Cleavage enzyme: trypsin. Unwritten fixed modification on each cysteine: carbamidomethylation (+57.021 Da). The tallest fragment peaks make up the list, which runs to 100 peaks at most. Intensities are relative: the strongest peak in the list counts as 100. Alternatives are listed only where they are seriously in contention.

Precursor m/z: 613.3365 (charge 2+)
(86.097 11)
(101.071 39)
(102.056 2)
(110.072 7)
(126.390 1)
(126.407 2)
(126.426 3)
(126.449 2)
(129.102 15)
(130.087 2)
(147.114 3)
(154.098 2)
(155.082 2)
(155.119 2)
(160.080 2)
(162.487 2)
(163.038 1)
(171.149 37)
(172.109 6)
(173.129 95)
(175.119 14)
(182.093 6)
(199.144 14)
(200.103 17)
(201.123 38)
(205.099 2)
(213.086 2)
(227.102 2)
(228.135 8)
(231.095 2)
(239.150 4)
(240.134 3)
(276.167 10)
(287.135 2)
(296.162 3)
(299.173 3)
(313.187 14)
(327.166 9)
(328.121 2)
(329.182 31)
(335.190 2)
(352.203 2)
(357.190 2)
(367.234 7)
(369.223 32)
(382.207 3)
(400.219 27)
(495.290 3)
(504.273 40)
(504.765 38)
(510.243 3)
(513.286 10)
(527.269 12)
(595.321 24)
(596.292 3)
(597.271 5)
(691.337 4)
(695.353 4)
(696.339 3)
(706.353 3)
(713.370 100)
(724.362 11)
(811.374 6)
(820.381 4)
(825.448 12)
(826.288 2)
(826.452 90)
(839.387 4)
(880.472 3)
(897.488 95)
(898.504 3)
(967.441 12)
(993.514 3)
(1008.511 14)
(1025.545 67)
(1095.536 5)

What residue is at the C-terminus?
R (arginine).

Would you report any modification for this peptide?
No reportable modification.

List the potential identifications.
TVQALVSNHTR [confident]

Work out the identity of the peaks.
m/z 175.119: y1 +R
m/z 276.167: y2 +T
m/z 527.269: y4 +NH
m/z 713.370: y6 +VS
m/z 357.190: y6(2+)
m/z 826.452: y7 +L
m/z 897.488: y8 +A
m/z 1025.545: y9 +Q
m/z 201.123: b2 +TV
m/z 329.182: b3 +Q
m/z 400.219: b4 +A
m/z 510.243: y4-NH3
m/z 596.292: y5-H2O
m/z 597.271: y5-NH3
m/z 695.353: y6-H2O
m/z 696.339: y6-NH3
m/z 880.472: y8-NH3
m/z 504.273: y9-H2O(2+)
m/z 504.765: y9-NH3(2+)
m/z 382.207: b4-H2O
m/z 495.290: b5-H2O
m/z 173.129: a2
m/z 172.109: int. QA-CO
m/z 200.103: int. QA
m/z 228.135: int. VQ
m/z 299.173: int. VQA
m/z 313.187: int. QAL
m/z 86.097: imm(L/I)
m/z 101.071: imm(Q)
m/z 110.072: imm(H)
Probable co-eluting peptide: VVEESAQKQDEPEPPR/3 at m/z 613.31, with b2 199.144, y3 369.223, y5 595.321, y6 724.362, y7 839.387, y9 1095.536